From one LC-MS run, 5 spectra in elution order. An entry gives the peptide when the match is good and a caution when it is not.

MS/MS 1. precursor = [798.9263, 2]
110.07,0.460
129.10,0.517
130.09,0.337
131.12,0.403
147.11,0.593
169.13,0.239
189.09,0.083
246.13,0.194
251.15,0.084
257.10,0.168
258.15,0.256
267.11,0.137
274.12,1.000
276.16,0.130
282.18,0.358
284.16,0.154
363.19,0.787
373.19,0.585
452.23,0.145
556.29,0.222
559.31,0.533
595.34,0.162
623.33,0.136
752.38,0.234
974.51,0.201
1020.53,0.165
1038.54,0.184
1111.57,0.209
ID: LC[Carbamidomethyl]VLHEK[Carbamidomethyl]TPVSEK (prob. 70%)
Matched peaks: 147.11 is y1, 276.16 is y2, 363.19 is y3, 559.31 is y5, 974.51 is y8, 1111.57 is y9, 556.29 is y9++, 274.12 is b2, 373.19 is b3, 623.33 is b5, 752.38 is b6, 1038.54 is b8, 129.10 is y1-H2O, 130.09 is y1-NH3, 258.15 is y2-H2O, 1020.53 is b8-H2O, 246.13 is a2, 595.34 is a5, 251.15 is internal LH, 267.11 is internal HE, 284.16 is internal PVS, 452.23 is internal HEK[Carbamidomethyl], 110.07 is H immonium

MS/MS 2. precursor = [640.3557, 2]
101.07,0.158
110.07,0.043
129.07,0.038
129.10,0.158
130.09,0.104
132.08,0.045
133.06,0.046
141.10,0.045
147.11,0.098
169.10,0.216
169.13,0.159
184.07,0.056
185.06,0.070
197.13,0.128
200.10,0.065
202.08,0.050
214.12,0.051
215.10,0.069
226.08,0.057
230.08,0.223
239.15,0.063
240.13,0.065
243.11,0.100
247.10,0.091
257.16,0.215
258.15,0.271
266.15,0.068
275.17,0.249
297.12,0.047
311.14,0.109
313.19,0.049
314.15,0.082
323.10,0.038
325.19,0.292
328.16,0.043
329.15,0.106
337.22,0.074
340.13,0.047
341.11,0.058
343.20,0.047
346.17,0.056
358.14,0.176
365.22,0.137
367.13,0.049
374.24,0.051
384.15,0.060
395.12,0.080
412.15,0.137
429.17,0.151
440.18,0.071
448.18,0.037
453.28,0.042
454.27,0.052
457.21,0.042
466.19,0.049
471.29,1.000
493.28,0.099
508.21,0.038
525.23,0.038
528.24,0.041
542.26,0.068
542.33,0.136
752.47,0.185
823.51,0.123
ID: VN[Deamidated]NQALPAPVQK (prob. 75%); alternatively VNNQ[Deamidated]ALPAPVQK (prob. 10%); alternatively VNN[Deamidated]QALPAPVQK (prob. 10%)
Matched peaks (first sequence): 147.11 is y1, 275.17 is y2, 374.24 is y3, 471.29 is y4, 542.33 is y5, 752.47 is y7, 823.51 is y8, 215.10 is b2, 329.15 is b3, 457.21 is b4, 528.24 is b5, 129.10 is y1-H2O, 130.09 is y1-NH3, 257.16 is y2-H2O, 258.15 is y2-NH3, 453.28 is y4-H2O, 454.27 is y4-NH3, 311.14 is b3-H2O, 440.18 is b4-NH3, 266.15 is internal PAP, 313.19 is internal QAL, 314.15 is internal NQA, 325.19 is internal PVQ, 358.14 is internal N[Deamidated]NQ, 365.22 is internal PAPV, 429.17 is internal N[Deamidated]NQA, 493.28 is internal PAPVQ, 101.07 is Q immonium

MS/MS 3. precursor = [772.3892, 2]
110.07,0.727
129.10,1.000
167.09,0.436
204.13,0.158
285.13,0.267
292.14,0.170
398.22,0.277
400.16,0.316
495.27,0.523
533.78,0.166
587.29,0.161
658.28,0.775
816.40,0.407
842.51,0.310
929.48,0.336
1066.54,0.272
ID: SKDFHLFSSPH[Carbamidomethyl]GK (prob. 75%)
Matched peaks: 204.13 is y2, 398.22 is y3, 495.27 is y4, 816.40 is y7, 929.48 is y8, 1066.54 is y9, 533.78 is y9++, 129.10 is y1-H2O, 285.13 is internal FH, 292.14 is internal PH[Carbamidomethyl], 400.16 is internal DFH, 110.07 is H immonium

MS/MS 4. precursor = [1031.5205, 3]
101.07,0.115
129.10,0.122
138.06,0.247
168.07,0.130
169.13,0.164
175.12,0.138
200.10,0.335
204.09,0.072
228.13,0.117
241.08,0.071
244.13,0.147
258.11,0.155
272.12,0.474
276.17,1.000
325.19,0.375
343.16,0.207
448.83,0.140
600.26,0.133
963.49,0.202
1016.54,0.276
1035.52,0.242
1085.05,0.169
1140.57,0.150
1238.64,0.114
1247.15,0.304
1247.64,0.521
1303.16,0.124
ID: DGVAQEPVQVGSPTIEH[Carbamidomethyl]QFPLGAVTSDTR (prob. 30%); alternatively DGVAQEPVQVGSPTIE[Carbamidomethyl]HQFPLGAVTSDTR (prob. 10%)
Matched peaks (first sequence): 175.12 is y1, 276.17 is y2, 1016.54 is y10, 963.49 is y17++, 1035.52 is y19++, 1085.05 is y20++, 1247.15 is y23++, 272.12 is b3, 343.16 is b4, 600.26 is b6, 1140.57 is y21-NH3++, 1238.64 is y23-NH3++, 1303.16 is y24-NH3++, 244.13 is a3, 200.10 is internal AQ, 228.13 is internal VQ, 258.11 is internal QE, 325.19 is internal PVQ, 101.07 is Q immonium, 1247.64 is y23++ 13C

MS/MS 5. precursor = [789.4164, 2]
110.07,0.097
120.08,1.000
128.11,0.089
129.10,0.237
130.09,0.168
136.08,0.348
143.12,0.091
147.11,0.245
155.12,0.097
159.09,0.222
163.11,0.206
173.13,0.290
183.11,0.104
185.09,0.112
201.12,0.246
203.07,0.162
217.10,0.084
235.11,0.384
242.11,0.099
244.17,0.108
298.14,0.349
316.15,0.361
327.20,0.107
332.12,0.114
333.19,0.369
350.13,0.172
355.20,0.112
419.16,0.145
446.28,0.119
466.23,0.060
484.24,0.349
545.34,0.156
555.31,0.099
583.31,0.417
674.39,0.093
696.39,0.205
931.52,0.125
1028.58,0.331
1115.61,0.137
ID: ISDFSPSGLEVIWK (prob. 99%)
Calculated mass: 1576.8137 Da | Peptide ends: one end was not made by the enzyme
Matched peaks: 147.11 is y1, 333.19 is y2, 446.28 is y3, 545.34 is y4, 674.39 is y5, 931.52 is y8, 1028.58 is y9, 1115.61 is y10, 201.12 is b2, 316.15 is b3, 129.10 is y1-H2O, 130.09 is y1-NH3, 183.11 is b2-H2O, 298.14 is b3-H2O, 173.13 is a2, 185.09 is internal SP, 203.07 is internal SD, 217.10 is internal FS-H2O, 235.11 is internal FS, 242.11 is internal PSG, 332.12 is internal SDF-H2O, 350.13 is internal SDF, 355.20 is internal PSGL, 484.24 is internal PSGLE, 583.31 is internal PSGLEV, 120.08 is F immonium, 159.09 is W immonium

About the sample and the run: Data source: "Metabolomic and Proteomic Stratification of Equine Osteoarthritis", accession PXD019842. Derived from Equus caballus. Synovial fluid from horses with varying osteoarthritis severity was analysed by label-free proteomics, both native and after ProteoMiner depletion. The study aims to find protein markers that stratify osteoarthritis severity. Sample details: material: synovial fluid; extract: native (no depletion). Proteins were proteolysed with trypsin. The instrument was Q Exactive.